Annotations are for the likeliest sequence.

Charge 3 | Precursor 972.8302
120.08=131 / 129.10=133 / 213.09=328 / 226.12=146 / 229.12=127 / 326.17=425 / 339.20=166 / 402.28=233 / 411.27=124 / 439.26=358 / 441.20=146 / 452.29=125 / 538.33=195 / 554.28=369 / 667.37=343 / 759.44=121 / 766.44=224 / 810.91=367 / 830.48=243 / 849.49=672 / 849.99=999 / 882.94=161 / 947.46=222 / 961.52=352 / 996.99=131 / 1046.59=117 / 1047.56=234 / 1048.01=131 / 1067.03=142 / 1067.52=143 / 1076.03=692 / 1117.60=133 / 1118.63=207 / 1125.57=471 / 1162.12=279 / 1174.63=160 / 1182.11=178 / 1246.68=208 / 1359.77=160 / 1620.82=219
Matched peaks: 402.28 y3, 759.44 y6, 830.48 y7, 961.52 y8, 1174.63 y10, 1620.82 y14, 810.91 y14++, 882.94 y16++, 947.46 y17++, 996.99 y18++, 1076.03 y20++, 1125.57 y21++, 1182.11 y22++, 229.12 b2, 326.17 b3, 441.20 b4, 554.28 b5, 667.37 b6, 766.44 b7, 129.10 y1-H2O, 1067.03 y20-H2O++, 1067.52 y20-NH3++, 213.09 int(DP), 439.26 int(PDLL), 538.33 int(PDLLV), 120.08 imm. F
Best hit: LDPDLLVGTVEGSPSFDNVMAELDVRK 0.99
Modified residues: none; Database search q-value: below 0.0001; From protein: Sirohydrochlorin cobaltochelatase CbiKP (cbiKp, Q72EC8); Species: Nitratidesulfovibrio vulgaris

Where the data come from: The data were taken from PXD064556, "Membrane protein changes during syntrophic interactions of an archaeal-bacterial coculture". The study's record names Nitratidesulfovibrio vulgaris str. Hildenborough and Methanococcus maripaludis S2. Sample conditions: material: whole cells; medium: CCMA medium, anaerobic, 37 °C; time: stationary phase. Proteins were proteolysed with trypsin. Instrument: Orbitrap Exploris 480 (fragmentation by HCD).